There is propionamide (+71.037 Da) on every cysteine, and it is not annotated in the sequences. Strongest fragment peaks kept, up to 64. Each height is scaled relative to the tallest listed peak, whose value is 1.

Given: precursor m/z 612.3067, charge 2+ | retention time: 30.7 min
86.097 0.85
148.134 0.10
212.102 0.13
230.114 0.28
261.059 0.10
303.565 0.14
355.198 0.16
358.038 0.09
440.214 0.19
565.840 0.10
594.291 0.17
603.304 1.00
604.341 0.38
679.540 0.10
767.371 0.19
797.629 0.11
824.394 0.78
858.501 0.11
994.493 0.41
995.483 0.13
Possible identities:
1) QTGLGM(+31.99)GSTLAR (0.40)
2) anything else (0.60)
Annotated peaks:
y6	604.341
y7	767.371
y8	824.394
y10	994.493
b2	230.114
b2-18	212.102
b5-17	440.214
prec-18^2	603.304
L/I immonium	86.097

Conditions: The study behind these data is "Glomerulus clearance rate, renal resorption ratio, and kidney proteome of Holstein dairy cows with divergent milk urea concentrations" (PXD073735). Organism: Bos taurus. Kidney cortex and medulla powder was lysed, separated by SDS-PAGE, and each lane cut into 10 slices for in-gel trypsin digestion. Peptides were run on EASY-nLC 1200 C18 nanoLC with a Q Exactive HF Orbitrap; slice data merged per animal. Recorded for this sample: strain: German Holstein; material: kidney cortex and medulla; medium: total mixed ration, 15% crude protein. Protein cleavage by trypsin. The mass spectrometer used for acquisition was Q Exactive HF.